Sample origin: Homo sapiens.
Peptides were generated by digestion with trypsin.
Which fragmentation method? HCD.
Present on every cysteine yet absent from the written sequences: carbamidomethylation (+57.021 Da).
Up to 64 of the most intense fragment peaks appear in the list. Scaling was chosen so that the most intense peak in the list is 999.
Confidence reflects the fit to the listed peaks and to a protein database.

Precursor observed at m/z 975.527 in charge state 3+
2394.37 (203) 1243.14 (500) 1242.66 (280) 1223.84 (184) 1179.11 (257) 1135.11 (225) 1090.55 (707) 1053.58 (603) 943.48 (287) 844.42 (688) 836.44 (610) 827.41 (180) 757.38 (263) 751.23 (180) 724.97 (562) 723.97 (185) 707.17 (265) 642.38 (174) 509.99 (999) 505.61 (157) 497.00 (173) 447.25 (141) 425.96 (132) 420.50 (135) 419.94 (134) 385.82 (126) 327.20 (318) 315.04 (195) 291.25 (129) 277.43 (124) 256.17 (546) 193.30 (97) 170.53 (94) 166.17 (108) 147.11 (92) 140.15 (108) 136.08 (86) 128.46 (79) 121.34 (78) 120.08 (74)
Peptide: AALALQSYPRPTTPAPVVFVSAEQGGPAK with an M+1 precursor, tentative, 60% / AALALQ[Deamidated]SYPRPTTPAPVVFVSAEQGGPAK, doubtful, 25%
A deamidated peptide is hard to tell from a heavier isotope of the unmodified one.
Protein: F-box only protein 46 (FBXO46, Q6PJ61)
Location: 183-211
Neutral mass: 2923.559 Da (M+1 peak)
Peak labels (top candidate): 147.11 y1+ +K | 757.38 y8+ | 844.42 y9+ +S | 943.48 y10+ +V | 1090.55 y11+ +F | 1053.58 y21++ | 1135.11 y22++ +Y | 1242.66 y24++ +QS | 256.17 b3+ +AAL | 327.20 b4+ +A | 120.08 Imm-F | 136.08 Imm-Y